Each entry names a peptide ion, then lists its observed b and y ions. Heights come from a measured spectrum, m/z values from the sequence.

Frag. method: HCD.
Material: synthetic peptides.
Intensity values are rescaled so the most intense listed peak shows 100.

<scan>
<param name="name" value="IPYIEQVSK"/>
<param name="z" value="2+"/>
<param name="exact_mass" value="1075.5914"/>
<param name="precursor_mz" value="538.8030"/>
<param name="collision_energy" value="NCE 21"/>
<MZ>482.261 866.462 963.515 211.144 433.735 703.398 590.314 374.207 234.145 487.292 147.113 843.461 461.272 616.334 930.493 744.393 333.213</MZ>
<height>100 14 10 8 8 5 4 3 2 1 1 1 1 1 1 1 1</height>
<ion>"y8++" "y7" "y8" "b2" "y7++" "y6" "y5" "b3" "y2" "b4" "y1" "b7" "y4" "b5" "b8" "b6" "y3"</ion>
</scan>

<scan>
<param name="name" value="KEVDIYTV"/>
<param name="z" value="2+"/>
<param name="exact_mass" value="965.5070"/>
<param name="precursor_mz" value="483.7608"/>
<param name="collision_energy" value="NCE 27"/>
<MZ>748.388 219.134 585.324 849.435 118.086 425.221 472.240 357.213 382.197 374.697 258.145</MZ>
<height>100 86 69 53 48 14 13 6 6 4 3</height>
<ion>"b6" "y2" "b5" "b7" "y1" "b7++" "b4" "b3" "y3" "b6++" "b2"</ion>
</scan>

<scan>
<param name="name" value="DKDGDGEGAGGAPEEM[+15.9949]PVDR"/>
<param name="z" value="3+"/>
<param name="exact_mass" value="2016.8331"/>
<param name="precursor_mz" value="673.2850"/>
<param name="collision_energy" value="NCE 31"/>
<MZ>494.724 988.440 486.267 1030.407 959.370 762.345 891.388 633.302 175.119 774.290 845.327 243.637 290.146 717.269 531.205 451.678 902.349 530.242 480.189 244.129 744.325 423.167 588.226 359.156 416.178 1173.521 1256.503 389.214 515.707 1116.499 387.649 317.155 1059.478</MZ>
<height>100 55 35 25 20 19 13 12 12 7 5 4 4 4 4 4 3 3 3 2 2 2 2 2 2 2 1 1 1 1 1 1 1</height>
<ion>"y8++" "y8" "y4" "b12" "b11" "y6" "y7" "y5" "y1" "b8" "b9" "y4++" "y2" "b7" "b5" "b10++" "b10" "y9++" "b11++" "b2" "y15++" "b9++" "b6" "b3" "b4" "y11" "b14" "y3" "b12++" "y10" "b8++" "y5++" "y9"</ion>
</scan>

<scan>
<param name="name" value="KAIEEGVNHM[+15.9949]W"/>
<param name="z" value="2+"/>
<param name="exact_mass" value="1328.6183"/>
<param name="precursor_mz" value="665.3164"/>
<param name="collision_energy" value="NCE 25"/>
<MZ>563.271 489.754 352.133 978.500 1201.531 1130.494 759.324 1017.409 888.367 603.234 313.223 841.441 571.309 489.191 727.398 200.139 442.266 702.303 565.750 628.330 601.269 205.097 1125.536</MZ>
<height>100 31 30 26 18 17 16 16 13 12 12 11 10 10 10 9 8 3 3 2 1 1 1</height>
<ion>"b10++" "b9++" "y2" "b9" "y10" "y9" "y6" "y8" "y7" "y4" "b3" "b8" "b5" "y3" "b7" "b2" "b4" "y5" "y9++" "b6" "y10++" "y1" "b10"</ion>
</scan>

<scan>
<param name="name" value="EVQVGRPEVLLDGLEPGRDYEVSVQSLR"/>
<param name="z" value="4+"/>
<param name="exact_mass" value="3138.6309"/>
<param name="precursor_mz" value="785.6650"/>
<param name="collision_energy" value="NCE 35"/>
<MZ>753.389 902.963 960.477 895.463 895.472 817.910 971.181 1017.019 175.119 689.394 229.118 928.494 1107.616 503.294 357.177 994.532 874.452 788.462 1073.561 602.362 1236.142 951.486 676.352 766.421 375.235 288.203 917.505 669.368 502.595 383.714</MZ>
<height>100 62 62 32 32 27 26 24 19 17 17 17 17 14 13 12 12 10 7 6 6 5 5 5 5 4 4 4 3 3</height>
<ion>"y13++" "y16++" "y17++" "b8" "y24+++" "y14++" "y26+++" "y18++" "y1" "y6" "b2" "y25+++" "b10" "y4" "b3" "b9" "y15++" "y7" "y19++" "y5" "y22++" "b26+++" "y11++" "b7" "y3" "y2" "y8" "b6" "y13+++" "b7++"</ion>
</scan>

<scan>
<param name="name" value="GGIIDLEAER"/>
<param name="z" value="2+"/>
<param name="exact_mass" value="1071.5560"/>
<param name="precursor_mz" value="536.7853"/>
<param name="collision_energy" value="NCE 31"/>
<MZ>732.352 845.436 228.134 617.325 504.241 375.199 175.119 341.218 456.245 304.162 423.222 309.166 115.050 958.520 569.329 479.764</MZ>
<height>100 56 40 38 20 13 7 4 3 3 2 1 1 1 1 1</height>
<ion>"y6" "y7" "b3" "y5" "y4" "y3" "y1" "b4" "b5" "y2" "y7++" "y5++" "b2" "y8" "b6" "y8++"</ion>
</scan>

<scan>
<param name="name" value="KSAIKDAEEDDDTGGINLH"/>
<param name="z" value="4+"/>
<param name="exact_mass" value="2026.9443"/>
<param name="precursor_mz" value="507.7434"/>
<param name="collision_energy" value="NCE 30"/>
<MZ>659.294 156.077 610.331 383.204 601.780 553.309 544.267 496.288 269.161 400.255 305.669 248.648 486.753 356.193 277.158 422.232 766.839 528.350 709.818 711.378 357.711 216.134 287.171 843.457 714.414 643.377 738.328 972.500 473.548 322.192 826.405 1087.527 471.220 264.679</MZ>
<height>100 95 81 75 65 48 26 24 21 18 17 16 12 11 10 7 6 5 5 5 5 4 4 4 3 3 2 2 2 2 1 1 1 1</height>
<ion>"b12++" "y1" "y6" "y3" "b11++" "y5" "b10++" "y4" "y2" "b4" "y6++" "y4++" "b9++" "y7++" "y5++" "b8++" "b15++" "b5" "b13++" "y7" "b7++" "b2" "b3" "b8" "b7" "b6" "b14++" "b9" "b13+++" "b6++" "y8" "b10" "y9++" "b5++"</ion>
</scan>